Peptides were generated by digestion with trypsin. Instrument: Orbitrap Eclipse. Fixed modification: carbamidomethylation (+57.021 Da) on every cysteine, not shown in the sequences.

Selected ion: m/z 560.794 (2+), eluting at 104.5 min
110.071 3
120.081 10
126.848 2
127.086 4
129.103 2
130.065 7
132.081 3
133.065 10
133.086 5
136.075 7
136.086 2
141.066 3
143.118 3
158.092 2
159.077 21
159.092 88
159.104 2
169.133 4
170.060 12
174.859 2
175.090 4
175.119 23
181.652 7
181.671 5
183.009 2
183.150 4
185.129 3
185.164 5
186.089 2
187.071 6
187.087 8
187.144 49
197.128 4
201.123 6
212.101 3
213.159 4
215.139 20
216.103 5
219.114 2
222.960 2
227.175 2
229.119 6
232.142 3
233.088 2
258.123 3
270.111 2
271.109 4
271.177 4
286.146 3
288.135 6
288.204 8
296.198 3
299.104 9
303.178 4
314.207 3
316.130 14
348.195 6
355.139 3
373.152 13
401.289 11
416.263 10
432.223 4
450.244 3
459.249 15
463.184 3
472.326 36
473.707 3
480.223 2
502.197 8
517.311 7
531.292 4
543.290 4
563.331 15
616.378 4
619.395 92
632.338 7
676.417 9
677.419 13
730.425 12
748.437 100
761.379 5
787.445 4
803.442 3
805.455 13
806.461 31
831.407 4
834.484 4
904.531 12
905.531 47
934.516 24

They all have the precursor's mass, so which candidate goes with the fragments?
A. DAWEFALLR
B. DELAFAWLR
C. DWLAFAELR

Answer: A (DAWEFALLR). b and y ions matched: 10 for A, 2 for B and 2 for C.

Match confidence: 0.99
Peak labels:
175.119 y1
288.204 y2
401.289 y3
472.326 y4
619.395 y5
748.437 y6
934.516 y7
187.071 b2
373.152 b3
502.197 b4
158.092 y1-NH3
271.177 y2-NH3
730.425 y6-H2O
459.249 y7-NH3^2
355.139 b3-H2O
159.077 a2
185.129 internal AL
219.114 internal FA
227.175 internal LL
258.123 internal AW
288.135 internal WE-CO
316.130 internal WE
120.081 immonium F
159.092 immonium W
Probable second peptide in the scan: TLVELFGLAR, charge 2, m/z 559.83; its peaks: b2 215.139, b3 314.207, y4 416.263, y5 563.331, y6 676.417, y7 805.455, y8 904.531